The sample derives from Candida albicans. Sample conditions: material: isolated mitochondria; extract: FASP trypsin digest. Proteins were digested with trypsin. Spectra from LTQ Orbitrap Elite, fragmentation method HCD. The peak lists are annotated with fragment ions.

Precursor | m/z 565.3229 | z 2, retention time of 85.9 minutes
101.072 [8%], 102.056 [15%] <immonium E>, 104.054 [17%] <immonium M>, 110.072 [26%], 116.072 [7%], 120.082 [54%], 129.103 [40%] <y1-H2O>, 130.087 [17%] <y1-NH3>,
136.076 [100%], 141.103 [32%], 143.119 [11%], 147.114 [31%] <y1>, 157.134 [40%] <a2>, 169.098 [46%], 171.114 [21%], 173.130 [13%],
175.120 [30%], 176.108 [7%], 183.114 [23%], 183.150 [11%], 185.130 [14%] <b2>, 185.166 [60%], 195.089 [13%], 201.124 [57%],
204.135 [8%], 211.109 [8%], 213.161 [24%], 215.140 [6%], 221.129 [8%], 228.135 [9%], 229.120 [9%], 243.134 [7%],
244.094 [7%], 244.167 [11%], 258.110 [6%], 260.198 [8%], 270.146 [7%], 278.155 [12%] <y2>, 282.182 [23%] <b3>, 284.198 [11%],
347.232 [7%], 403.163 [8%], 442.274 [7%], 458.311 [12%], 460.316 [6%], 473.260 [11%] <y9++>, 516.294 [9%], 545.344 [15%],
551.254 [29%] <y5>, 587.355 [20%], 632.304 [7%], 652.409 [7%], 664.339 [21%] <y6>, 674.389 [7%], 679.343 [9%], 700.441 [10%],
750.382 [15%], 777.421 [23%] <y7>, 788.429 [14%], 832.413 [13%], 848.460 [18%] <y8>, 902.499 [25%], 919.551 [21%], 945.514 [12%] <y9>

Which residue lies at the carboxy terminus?
K, lysine.

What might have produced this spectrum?
AIPALISGEMK
Confidence: almost certain

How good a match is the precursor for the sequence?
Calculated m/z: 565.3179; error: +8.8 ppm.

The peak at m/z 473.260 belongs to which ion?
m/z 473.260 corresponds to y9++, i.e. the last 9 residues (PALISGEMK), charge 2+.